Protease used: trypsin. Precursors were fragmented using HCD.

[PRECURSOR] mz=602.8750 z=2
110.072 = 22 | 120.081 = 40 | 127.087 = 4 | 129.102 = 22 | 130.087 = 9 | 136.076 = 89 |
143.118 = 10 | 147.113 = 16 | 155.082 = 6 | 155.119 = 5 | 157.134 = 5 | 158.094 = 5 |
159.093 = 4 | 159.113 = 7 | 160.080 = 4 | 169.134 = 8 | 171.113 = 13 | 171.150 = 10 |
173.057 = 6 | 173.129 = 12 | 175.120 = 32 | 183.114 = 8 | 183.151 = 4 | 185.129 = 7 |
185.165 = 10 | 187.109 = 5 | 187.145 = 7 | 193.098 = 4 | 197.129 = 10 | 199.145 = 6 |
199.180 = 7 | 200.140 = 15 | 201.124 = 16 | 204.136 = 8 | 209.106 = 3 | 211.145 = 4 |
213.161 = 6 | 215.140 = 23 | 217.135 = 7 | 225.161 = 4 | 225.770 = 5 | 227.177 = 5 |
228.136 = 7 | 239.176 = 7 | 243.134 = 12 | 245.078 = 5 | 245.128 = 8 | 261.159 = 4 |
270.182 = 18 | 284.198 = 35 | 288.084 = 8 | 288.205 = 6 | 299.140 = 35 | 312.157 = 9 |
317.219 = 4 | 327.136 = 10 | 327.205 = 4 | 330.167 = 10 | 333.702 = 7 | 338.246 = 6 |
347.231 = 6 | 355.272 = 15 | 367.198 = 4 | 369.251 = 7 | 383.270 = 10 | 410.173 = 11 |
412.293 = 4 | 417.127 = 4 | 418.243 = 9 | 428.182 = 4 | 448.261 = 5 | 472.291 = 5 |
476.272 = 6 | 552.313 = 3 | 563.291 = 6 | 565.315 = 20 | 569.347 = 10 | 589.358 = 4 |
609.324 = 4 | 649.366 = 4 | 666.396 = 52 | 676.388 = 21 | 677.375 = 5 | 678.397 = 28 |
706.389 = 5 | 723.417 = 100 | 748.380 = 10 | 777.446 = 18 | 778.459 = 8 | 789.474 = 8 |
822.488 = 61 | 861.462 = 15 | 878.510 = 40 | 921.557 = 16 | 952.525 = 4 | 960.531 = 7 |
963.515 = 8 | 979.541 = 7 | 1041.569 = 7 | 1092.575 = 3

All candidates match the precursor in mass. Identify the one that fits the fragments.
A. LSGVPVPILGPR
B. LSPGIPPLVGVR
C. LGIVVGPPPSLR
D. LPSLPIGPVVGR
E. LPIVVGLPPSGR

Candidate C. Tally of matched b and y ions: 2 for A, 2 for B, 12 for C, 2 for D and 2 for E.

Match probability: 99%
Ions assigned: y7 723.417; y8 822.488; y6 666.396; b3 284.198; y1 175.120; internal GIV 270.182; y9 921.557; a4 355.272; b2 171.113; b4 383.270; y5 569.347; a2 143.118; internal GIVV 369.251; y6++ 333.702; y2 288.205; y4 472.291; y1-NH3 158.094; y7-NH3 706.389; y6-NH3 649.366; y5-NH3 552.313
Likely co-fragmented peptide: YYTVLFGVSR [z=2] - b2 327.136; y4 418.243; b3 428.182; y5 565.315; y6 678.397; y8 878.510